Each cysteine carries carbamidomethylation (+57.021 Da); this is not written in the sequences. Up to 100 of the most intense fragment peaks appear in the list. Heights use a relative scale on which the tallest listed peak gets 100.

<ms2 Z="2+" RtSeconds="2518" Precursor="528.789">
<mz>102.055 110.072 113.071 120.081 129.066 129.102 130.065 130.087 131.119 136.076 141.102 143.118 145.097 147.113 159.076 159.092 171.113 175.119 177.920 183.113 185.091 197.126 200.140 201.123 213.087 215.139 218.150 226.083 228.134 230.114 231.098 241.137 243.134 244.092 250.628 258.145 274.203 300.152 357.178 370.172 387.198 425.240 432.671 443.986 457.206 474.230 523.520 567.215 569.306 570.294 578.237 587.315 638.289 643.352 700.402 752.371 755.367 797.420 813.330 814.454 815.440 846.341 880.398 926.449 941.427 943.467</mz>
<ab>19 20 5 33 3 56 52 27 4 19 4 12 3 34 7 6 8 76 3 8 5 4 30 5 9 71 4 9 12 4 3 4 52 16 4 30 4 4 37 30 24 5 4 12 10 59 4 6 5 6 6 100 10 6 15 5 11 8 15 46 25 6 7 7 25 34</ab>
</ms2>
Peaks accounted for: 175.119 is y1 | 387.198 is y3 | 474.230 is y4 | 587.315 is y5 | 700.402 is y6 | 814.454 is y7 | 243.134 is b2 | 357.178 is b3 | 370.172 is y3-NH3 | 457.206 is y4-NH3 | 569.306 is y5-H2O | 570.294 is y5-NH3 | 797.420 is y7-NH3 | 926.449 is y8-NH3 | 215.139 is a2 | 183.113 is internal LS-H2O | 185.091 is internal SP | 200.140 is internal NI-CO | 201.123 is internal LS | 213.087 is internal PD | 226.083 is internal EN-H2O | 228.134 is internal NI | 244.092 is internal EN | 102.055 is imm(E)
Candidate: IENILSPDR (confidence 0.99)
Modified residues: none
Monoisotopic mass: 1055.5611 Da
Matched intensity: 55%
Bonds covered: 6 of 8
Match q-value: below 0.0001
Neutral mass: 1055.563 Da
Order taken from the database: I1-E2, P7-D8

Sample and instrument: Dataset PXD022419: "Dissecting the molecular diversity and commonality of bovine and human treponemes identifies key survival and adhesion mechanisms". Sample details: material: cell pellet. Peptides were generated by digestion with trypsin. Acquisition instrument: Q Exactive.